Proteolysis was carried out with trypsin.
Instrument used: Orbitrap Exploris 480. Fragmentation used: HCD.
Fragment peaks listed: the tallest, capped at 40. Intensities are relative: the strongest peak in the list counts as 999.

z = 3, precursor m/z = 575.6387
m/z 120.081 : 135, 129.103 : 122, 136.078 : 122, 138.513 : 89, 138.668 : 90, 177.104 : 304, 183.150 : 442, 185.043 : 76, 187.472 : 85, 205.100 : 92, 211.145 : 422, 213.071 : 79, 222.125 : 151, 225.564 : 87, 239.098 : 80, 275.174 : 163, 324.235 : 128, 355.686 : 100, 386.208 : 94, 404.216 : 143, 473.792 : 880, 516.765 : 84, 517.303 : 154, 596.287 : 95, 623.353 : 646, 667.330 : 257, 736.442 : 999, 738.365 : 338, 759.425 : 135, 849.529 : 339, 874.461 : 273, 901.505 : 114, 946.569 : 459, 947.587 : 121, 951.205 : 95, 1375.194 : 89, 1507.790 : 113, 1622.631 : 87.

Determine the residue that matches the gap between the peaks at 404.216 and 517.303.
The gap comes to 113.087. The residue that fits is leucine or isoleucine (L/I), residue mass 113.084.

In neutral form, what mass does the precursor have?
That works out to 1723.894 Da: (m/z − 1.00728) × 3.

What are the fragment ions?
129.103 is y1-H2O, 275.174 is y3, 386.208 is y4-H2O, 404.216 is y4, 517.303 is y5, 596.287 is b5, 667.330 is b6, 738.365 is b7, 759.425 is y7, 874.461 is y8

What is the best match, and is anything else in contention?
MHDVLAALDELLEAGK
Chance of being right: 0.99

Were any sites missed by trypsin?
The peptide contains none.